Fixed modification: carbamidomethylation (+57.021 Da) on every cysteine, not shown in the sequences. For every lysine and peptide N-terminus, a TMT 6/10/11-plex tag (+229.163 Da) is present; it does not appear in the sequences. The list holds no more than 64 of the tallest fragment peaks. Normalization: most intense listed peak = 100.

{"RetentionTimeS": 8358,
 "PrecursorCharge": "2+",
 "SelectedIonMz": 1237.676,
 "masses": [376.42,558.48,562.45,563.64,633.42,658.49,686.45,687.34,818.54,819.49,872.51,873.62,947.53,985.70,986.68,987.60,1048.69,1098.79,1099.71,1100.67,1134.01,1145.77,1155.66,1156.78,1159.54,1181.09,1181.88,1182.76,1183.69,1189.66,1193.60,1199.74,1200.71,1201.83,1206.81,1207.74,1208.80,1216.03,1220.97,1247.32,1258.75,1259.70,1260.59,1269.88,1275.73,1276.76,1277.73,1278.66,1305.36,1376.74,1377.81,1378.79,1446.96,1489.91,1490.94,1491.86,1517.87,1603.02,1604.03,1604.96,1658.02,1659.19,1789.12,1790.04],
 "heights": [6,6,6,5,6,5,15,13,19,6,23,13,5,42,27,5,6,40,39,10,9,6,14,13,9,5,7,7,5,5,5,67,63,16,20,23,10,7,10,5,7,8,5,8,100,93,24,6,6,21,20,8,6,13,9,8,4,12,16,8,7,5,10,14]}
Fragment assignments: 376.42 y1 +K; 562.45 y2 +W; 633.42 y3 +A; 818.54 y5 +AN; 947.53 y6 +E; 1048.69 y7 +T; 1206.81 y9 +GT; 1275.73 y10 +S[Dehydrated]; 1376.74 y11 +T; 1489.91 y12 +L; 1603.02 y13 +L; 1789.12 y14 +W; 558.48 b3 +INT; 686.45 b4 +Q; 872.51 b5 +W; 985.70 b6 +L; 1098.79 b7 +L; 1199.74 b8 +T; 1189.66 y9-NH3; 1258.75 y10-NH3; 1181.88 b8-H2O; 1182.76 b8-NH3; 658.49 a4; 819.49 y5 isotope; 873.62 b5 isotope; 986.68 b6 isotope; 1183.69 b8-NH3 isotope; 1200.71 b8 isotope; 1276.76 y10 isotope; 1377.81 y11 isotope; 1490.94 y12 isotope
Likeliest peptide: INTQWLLTS[Dehydrated]GTTEANAWK
Est. probability: 0.85
Molecular formula: C107[13C]8H178N26[15N]2O32 | Calculated mass: 2473.3371 Da | Matched intensity: 67% | Source protein: Streptavidin (P22629) | Residues the ladder does not order: I1-T3, G10-T11, A14-N15

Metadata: Sample species: Homo sapiens. Protease used: trypsin. Spectra were recorded on Orbitrap Fusion using CID fragmentation. Low-resolution MS/MS; allow 0.5 m/z on fragment masses.